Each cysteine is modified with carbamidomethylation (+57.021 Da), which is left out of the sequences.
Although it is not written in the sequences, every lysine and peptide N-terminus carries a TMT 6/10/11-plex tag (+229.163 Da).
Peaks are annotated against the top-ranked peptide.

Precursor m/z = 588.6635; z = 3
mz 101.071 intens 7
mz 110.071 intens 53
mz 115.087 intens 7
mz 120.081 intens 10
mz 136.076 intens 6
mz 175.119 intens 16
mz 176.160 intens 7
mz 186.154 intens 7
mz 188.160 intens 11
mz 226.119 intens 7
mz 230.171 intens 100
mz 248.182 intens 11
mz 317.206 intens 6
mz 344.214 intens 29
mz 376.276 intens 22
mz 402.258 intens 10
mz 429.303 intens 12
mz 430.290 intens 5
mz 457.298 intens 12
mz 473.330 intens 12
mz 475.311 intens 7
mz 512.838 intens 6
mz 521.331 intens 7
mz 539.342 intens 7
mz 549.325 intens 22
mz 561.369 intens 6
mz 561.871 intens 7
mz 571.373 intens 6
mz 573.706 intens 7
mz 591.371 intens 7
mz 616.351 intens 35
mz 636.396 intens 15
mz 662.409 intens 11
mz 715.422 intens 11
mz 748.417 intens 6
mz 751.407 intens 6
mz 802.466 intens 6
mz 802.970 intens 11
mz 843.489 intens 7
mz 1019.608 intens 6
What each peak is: 376.276 -> y1 | 591.371 -> y3 | 751.407 -> y4 | 317.206 -> b1 | 430.290 -> b2 | 616.351 -> b4 | 715.422 -> b5 | 843.489 -> b6 | 473.330 -> a3 | 101.071 -> Q immonium | 230.171 -> tag ion
Assignment: SLADVQAVCSQK
Estimated confidence: high, 99%
Mods: only the fixed ones
Elemental formula: C69[13C]8H132N18[15N]2O24S
Monoisotopic mass: 1762.9653 Da
Precursor mass error: +1.9 ppm
Bonds covered: 8 of 11
From protein: Ribonuclease pancreatic (RNASE1, P61823)
Protein's organism: Bos taurus
Measured neutral mass: 1762.969 Da
Peptide ends: one end was not made by the enzyme

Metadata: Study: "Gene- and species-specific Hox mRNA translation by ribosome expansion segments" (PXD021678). The origin of the sample is Mus musculus. Sample conditions: strain: C3H/10T1/2; material: cell lysate; extract: 4xS1m aptamer RNA pulldown, RNase A eluate. Proteins were proteolysed with trypsin. The mass spectrometer used was LTQ Orbitrap Elite, with HCD as the fragmentation method.